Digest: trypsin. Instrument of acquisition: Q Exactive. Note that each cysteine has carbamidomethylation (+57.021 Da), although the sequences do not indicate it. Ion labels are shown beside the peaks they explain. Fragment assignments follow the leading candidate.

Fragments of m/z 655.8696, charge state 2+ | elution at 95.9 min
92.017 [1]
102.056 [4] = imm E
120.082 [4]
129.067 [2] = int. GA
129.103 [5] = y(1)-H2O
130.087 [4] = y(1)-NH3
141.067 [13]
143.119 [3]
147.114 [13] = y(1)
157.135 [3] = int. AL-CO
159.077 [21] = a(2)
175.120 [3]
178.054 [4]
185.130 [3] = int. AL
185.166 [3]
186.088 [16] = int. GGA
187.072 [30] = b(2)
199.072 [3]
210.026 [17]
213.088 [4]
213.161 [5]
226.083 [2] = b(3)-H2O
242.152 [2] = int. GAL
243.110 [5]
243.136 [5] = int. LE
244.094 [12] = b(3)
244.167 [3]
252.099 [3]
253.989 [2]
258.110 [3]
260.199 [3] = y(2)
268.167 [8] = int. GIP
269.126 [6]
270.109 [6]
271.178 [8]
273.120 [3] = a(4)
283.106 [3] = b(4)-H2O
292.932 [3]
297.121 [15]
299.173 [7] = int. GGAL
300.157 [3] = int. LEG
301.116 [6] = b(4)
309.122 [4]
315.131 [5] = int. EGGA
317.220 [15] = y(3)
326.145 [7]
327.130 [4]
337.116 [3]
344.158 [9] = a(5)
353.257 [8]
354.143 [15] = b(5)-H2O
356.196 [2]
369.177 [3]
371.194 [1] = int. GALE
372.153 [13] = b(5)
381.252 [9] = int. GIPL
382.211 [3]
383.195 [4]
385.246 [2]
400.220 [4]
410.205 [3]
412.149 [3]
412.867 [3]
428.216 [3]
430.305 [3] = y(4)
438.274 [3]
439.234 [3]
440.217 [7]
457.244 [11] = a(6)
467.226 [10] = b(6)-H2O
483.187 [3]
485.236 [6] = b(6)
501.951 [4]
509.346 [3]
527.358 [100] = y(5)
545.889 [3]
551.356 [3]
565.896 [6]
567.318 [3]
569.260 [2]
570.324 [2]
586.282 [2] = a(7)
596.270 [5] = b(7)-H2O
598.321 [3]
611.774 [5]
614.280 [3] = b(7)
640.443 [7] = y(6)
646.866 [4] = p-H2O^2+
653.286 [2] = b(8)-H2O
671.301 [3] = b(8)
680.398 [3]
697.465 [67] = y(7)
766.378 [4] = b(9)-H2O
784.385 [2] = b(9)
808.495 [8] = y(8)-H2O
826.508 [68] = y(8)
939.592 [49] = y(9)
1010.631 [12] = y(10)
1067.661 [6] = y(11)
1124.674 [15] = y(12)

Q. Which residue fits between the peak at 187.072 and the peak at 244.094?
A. The peaks are 57.022 apart, matching glycine (G) with residue mass 57.021.

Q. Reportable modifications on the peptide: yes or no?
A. No modification to report.

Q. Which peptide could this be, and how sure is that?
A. GEGGALEGIPLGIK
Conf.: 99%

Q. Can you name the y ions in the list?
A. y1, y2, y3, y4, y5, y6, y7, y8, y9, y10, y11 and y12.